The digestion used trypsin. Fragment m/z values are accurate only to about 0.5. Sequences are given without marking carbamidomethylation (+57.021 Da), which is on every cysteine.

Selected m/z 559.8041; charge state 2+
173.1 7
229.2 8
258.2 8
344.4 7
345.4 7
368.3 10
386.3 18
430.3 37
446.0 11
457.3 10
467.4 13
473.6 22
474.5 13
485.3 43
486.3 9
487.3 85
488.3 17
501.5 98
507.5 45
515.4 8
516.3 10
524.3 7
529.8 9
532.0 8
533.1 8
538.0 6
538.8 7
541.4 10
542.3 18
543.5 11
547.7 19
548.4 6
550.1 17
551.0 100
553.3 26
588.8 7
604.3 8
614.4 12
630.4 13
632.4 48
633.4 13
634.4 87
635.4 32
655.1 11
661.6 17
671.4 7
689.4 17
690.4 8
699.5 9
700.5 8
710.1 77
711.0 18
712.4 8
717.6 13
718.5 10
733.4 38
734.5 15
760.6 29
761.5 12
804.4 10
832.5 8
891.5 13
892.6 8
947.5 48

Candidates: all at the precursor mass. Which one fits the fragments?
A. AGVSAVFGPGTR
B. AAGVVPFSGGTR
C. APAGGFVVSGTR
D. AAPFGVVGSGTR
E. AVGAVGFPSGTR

Option A: AGVSAVFGPGTR.

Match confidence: 90%
Labelled peaks: parent-H2O^2 (551.0); y6 (634.4); y5 (487.3); b7 (632.4); b6 (485.3); y7 (733.4); y4 (430.3); y6 13C (635.4); b5 (386.3); y5 13C (488.3); b8 (689.4); y7 13C (734.5); y9 (891.5); b6-H2O (467.4); b7 13C (633.4); b7-H2O (614.4); y8 (804.4); a6 (457.3); b5-H2O (368.3); b6 13C (486.3); y9 13C (892.6); b8 13C (690.4); a7 (604.3); y2-H2O (258.2); y11-H2O^2 (515.4); y11^2 (524.3); b8-H2O (671.4)